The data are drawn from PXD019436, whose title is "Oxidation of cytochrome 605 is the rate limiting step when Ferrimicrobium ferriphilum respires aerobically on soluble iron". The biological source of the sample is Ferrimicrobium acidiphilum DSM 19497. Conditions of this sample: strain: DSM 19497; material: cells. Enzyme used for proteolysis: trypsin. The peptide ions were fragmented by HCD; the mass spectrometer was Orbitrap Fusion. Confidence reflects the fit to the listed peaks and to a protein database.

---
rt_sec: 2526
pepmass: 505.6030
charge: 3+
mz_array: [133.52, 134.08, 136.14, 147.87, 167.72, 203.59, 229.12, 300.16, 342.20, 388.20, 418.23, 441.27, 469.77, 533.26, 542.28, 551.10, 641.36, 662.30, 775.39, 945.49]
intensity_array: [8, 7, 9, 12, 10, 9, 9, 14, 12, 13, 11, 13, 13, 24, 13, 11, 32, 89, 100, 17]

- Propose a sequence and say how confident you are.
  - ELVVEAVIEDEAAK (99%)

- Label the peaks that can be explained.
  m/z 300.16: int VEA
m/z 342.20: b3
m/z 388.20: y7^2
m/z 418.23: y4
m/z 441.27: b4
m/z 533.26: y5
m/z 641.36: b6
m/z 662.30: y6
m/z 775.39: y7
m/z 945.49: y9

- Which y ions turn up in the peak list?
  y4, y5, y6, y7 and y9.

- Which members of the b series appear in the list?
  b3, b4 and b6.

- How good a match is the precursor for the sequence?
  Theoretical m/z 505.6031; mass error -0.3 ppm.

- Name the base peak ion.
  At m/z 775.39: y7, corresponding to the last 7 residues (IEDEAAK), charge 1+.